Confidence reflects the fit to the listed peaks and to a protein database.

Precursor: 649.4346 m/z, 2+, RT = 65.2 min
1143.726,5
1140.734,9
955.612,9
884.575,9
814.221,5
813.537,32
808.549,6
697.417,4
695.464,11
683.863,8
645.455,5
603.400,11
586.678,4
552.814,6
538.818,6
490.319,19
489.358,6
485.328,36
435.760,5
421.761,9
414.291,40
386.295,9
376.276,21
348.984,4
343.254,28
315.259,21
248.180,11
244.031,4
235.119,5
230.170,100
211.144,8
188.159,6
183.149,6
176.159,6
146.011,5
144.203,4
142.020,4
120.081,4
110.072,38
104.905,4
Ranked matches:
* [TMT6plex]-IAAPLINK[TMT6plex], 0.99
Elemental formula: C55[13C]8H110N12[15N]2O14
Calculated monoisotopic mass: 1296.8535 Da
Mass error: +0.9 ppm
Explained intensity: 68%
Taxon: Oryctolagus cuniculus
Precursor neutral mass: 1296.855 Da
Residues the ladder does not order: P4-L5
Fragment matches: 183.149 = internal PL-CO; 211.144 = internal PL; 230.170 = cleaved tag; 315.259 = a1; 343.254 = b1; 376.276 = y1; 386.295 = a2; 414.291 = b2; 485.328 = b3; 490.319 = y2; 603.400 = y3; 695.464 = b5; 808.549 = b6; 813.537 = y5; 884.575 = y6; 955.612 = y7

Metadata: The material is from Oryctolagus cuniculus. Sample details: strain: New Zealand White; material: left ventricular myocardium; tmt channels: daunorubicin-treated and saline control, 3 animals each. The sample was digested using trypsin. Acquisition details: instrument Q Exactive, fragmentation HCD.